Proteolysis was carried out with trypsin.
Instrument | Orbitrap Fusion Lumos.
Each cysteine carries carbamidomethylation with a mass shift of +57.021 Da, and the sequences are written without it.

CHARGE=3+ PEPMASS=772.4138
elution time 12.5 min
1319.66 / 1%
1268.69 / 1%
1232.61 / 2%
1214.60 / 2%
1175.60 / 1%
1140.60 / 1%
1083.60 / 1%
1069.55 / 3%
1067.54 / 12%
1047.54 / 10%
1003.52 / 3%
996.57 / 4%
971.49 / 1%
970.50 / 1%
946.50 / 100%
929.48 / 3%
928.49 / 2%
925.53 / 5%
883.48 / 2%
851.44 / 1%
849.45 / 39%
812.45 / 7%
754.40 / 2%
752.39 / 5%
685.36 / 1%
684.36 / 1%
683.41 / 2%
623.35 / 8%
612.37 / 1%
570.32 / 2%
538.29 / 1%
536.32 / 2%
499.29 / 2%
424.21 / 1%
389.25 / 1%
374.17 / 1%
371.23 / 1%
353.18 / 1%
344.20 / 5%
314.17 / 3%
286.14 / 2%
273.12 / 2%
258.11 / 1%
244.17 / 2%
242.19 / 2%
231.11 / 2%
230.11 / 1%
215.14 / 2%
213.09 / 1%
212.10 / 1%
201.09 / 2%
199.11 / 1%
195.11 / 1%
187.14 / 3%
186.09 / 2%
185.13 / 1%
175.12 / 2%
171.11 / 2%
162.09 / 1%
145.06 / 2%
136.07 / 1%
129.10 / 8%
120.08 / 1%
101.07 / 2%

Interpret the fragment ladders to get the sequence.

The precursor m/z of 772.4138 at charge 3+ translates to a neutral mass of 2314.220 Da.

The y series goes from the C-terminus, and its starting value is water plus a proton (19.018):
y1 175.12: +156.10 = R
y3 389.25: +214.13 = a gap consistent with L/I + T
y4 536.32: +147.07 = F
y5 623.35: +87.03 = S
y6 752.39: +129.04 = E
y7 849.45: +97.06 = P
y8 946.50: +97.05 = P
y9 1047.54: +101.04 = T
y10 1175.60: +128.06 = Q
y11 1232.61: +57.01 = G
y12 1319.66: +87.05 = S
Whole peptide (MH+) minus the last y ion: 995.57 = a stretch that the mass alone does not identify

b series (read from the N-terminus; start 1.007, a proton):
b2 242.19: +241.18 = a gap consistent with K + L/I
b3 371.23: +129.04 = E
b4 499.29: +128.06 = Q
b5 612.37: +113.08 = L/I
b6 683.41: +71.04 = A
b7 812.45: +129.04 = E
b8 925.53: +113.08 = L/I
b9 996.57: +71.04 = A
b10 1083.60: +87.03 = S
b12 1268.69: +185.09 = a gap consistent with A + N, or G + Q

That gives {241.18}EQLAELASGQTPPESF{214.13}R; these steps do not settle the rest. Mass does not tell L from I, so L stands for either.

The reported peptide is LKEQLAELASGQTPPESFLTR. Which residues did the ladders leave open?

LK accounts for the 241.18 gap (calc. 241.179).
LT accounts for the 214.13 gap (calc. 214.132).
Peptide mass: 2314.217 Da (calculated).

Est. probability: 99%
Ions assigned:
101.07  imm. Q
120.08  imm. F
145.06  SG internal
171.11  TP-CO internal
175.12  y1+
185.13  LA internal
186.09  GQ internal
187.14  LT-CO internal
195.11  PP internal
199.11  TP internal
201.09  AE internal
212.10  QT-H2O internal
215.14  LT internal
230.11  QT internal
242.19  b2+
258.11  EQ internal
273.12  SGQ internal
314.17  LAE internal
371.23  b3+
374.17  SGQT internal
389.25  y3+
499.29  b4+
536.32  y4+
612.37  b5+
623.35  y5+
683.41  b6+
685.36  b13++
752.39  y6+
812.45  b7+
849.45  y7+
925.53  b8+
928.49  y8-H2O+
929.48  y8-NH3+
946.50  y8+
996.57  b9+
1047.54  y9+
1083.60  b10+
1175.60  y10+
1214.60  y11-H2O+
1232.61  y11+
1268.69  b12+
1319.66  y12+